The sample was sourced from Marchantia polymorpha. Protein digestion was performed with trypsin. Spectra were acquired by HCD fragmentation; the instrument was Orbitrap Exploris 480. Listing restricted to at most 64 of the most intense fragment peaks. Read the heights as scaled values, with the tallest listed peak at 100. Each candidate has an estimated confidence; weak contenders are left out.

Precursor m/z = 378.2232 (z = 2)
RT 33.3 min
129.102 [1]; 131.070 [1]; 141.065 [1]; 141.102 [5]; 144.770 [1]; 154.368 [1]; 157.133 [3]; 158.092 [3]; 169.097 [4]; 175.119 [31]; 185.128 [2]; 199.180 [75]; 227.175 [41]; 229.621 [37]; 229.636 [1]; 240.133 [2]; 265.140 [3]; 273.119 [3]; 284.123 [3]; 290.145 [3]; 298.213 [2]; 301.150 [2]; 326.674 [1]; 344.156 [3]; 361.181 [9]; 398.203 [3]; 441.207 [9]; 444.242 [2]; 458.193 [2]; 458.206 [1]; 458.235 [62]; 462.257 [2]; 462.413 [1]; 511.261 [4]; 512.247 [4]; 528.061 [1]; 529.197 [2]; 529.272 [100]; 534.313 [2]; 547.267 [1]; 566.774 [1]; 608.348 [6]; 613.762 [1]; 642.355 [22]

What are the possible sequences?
{"LLAPADR": "99%"}

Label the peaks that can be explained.
529.272 y5, 199.180 a2, 458.235 y4, 227.175 b2, 229.621 y4²⁺, 175.119 y1, 642.355 y6, 441.207 y4-NH3, 361.181 y3, 141.102 int. AP-CO, 512.247 y5-NH3, 169.097 int. AP, 511.261 y5-H2O, 158.092 y1-NH3, 265.140 y5²⁺, 273.119 y2-NH3, 344.156 y3-NH3, 284.123 int. PAD, 290.145 y2, 157.133 int. LA-CO, 240.133 int. APA, 298.213 b3, 185.128 int. LA

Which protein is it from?
oligopeptidase A (AXG93_4079s1310, A0A176VT97), residues 561 to 567.